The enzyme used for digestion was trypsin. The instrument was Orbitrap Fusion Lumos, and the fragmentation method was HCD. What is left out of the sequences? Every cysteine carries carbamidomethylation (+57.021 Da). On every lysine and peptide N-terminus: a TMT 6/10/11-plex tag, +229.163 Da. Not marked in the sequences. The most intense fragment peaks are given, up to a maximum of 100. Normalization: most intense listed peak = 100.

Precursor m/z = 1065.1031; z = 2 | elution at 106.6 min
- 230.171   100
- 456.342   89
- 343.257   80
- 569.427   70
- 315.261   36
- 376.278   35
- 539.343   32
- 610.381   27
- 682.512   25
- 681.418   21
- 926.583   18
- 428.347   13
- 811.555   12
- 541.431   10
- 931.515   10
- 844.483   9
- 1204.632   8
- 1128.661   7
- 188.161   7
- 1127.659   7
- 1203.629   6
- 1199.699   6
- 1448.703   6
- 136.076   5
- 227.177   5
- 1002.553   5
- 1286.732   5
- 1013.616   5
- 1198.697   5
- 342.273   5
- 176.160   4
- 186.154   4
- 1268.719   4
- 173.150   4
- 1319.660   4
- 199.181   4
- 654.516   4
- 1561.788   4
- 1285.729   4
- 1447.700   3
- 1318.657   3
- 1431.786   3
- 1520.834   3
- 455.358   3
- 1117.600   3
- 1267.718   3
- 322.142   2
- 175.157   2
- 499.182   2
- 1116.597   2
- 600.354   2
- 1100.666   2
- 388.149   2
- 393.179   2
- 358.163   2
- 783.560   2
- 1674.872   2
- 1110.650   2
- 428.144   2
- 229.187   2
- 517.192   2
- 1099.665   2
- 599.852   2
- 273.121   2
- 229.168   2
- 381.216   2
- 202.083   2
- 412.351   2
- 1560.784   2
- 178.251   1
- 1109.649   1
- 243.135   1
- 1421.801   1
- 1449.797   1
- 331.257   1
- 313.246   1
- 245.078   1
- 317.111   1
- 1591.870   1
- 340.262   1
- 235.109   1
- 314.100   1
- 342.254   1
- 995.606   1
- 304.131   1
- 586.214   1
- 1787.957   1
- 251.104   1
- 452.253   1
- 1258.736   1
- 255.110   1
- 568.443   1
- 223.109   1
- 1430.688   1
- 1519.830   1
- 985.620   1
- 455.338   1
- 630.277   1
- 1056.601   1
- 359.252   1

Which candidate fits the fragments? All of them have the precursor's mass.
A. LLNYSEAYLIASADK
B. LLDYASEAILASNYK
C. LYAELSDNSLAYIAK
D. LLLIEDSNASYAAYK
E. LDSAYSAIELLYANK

D. Matched b and y ions by option: 4 for A, 4 for B, 2 for C, 23 for D and 2 for E.

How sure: 99%
Matched peaks: 136.076 (imm(Y)); 199.181 (int LL-CO); 202.083 (int SN); 223.109 (int SY-CO); 227.177 (int LL); 230.171 (tag ion); 235.109 (int YA); 243.135 (int IE); 245.078 (int ED); 251.104 (int SY); 255.110 (int SNA-H2O); 273.121 (int SNA); 304.131 (int ASY-H2O); 315.261 (a_1+); 317.111 (int DSN); 322.142 (int ASY); 340.262 (int LLI); 343.257 (b_1+); 358.163 (int IED); 359.252 (y_1-NH3+); 376.278 (y_1+); 388.149 (int DSNA); 393.179 (int ASYA); 428.347 (a_2+); 456.342 (b_2+); 539.343 (y_2+); 541.431 (a_3+); 569.427 (b_3+); 610.381 (y_3+); 654.516 (a_4+); 681.418 (y_4+); 682.512 (b_4+); 783.560 (a_5+); 811.555 (b_5+); 844.483 (y_5+); 926.583 (b_6+); 931.515 (y_6+); 985.620 (a_7+); 995.606 (b_7-H2O+); 1002.553 (y_7+); 1013.616 (b_7+); 1056.601 (prec-NH3++); 1099.665 (a_8+); 1100.666 (a_8+ M+1); 1109.649 (b_8-H2O+); 1110.650 (b_8-H2O+ M+1); 1116.597 (y_8+); 1117.600 (y_8+ M+1); 1127.659 (b_8+); 1128.661 (b_8+ M+1); 1198.697 (b_9+); 1199.699 (b_9+ M+1); 1203.629 (y_9+); 1204.632 (y_9+ M+1); 1267.718 (b_10-H2O+); 1285.729 (b_10+); 1286.732 (b_10+ M+1); 1318.657 (y_10+); 1319.660 (y_10+ M+1); 1447.700 (y_11+); 1448.703 (y_11+ M+1); 1519.830 (b_12+); 1560.784 (y_12+)